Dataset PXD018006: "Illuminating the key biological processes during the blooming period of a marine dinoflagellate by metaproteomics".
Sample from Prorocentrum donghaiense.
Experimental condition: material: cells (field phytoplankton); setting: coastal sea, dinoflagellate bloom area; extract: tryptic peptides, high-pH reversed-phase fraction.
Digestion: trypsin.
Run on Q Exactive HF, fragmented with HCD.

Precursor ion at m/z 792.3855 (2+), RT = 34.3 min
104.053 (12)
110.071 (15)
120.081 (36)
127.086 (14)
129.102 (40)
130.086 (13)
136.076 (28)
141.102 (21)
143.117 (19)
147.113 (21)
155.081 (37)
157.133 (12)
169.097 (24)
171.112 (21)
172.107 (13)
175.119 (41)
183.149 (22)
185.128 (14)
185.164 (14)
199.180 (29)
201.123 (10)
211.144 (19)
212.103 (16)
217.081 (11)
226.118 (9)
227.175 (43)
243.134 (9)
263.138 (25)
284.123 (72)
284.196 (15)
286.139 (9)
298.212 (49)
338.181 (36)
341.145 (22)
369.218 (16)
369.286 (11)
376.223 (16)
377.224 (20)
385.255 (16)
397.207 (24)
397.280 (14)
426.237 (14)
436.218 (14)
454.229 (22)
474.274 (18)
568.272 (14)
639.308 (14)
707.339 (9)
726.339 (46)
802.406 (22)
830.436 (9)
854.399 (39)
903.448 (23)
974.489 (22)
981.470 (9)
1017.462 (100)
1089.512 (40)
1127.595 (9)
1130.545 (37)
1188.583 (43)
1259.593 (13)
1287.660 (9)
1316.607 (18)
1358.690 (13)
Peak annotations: y1+ = 175.119, y2+ = 338.181, y4+ = 568.272, y5+ = 639.308, y6+ = 726.339, y7+ = 854.399, y8+ = 1017.462, y9+ = 1130.545, y10+ = 1259.593, y11+ = 1316.607, y12++ = 707.339, b2+ = 171.112, b5+ = 454.229, b5-H2O+ = 436.218, a2+ = 143.117, a5+ = 426.237, internal-GPG = 212.103, internal-PGE = 284.123, internal-GPGE = 341.145, internal-PGEI = 397.207, immonium Y = 136.076
Best hit: LGPGEIYQSATEYR
Est. probability: 99%
Competing matches: none
Mods: none | Formula: C70H106N18O24 | Calculated mass: 1582.7627 Da | Mass error: -4.0 ppm | Bond coverage: 11 of 13 | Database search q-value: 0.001 | Protein match: Aldose 1-epimerase (PCOR1329_LOCUS11660, A0ABN9QGX6) | Residues: 207-220 | Measured neutral mass: 1582.756 Da | Residues whose order the peaks leave open: L1-G2, T11-E12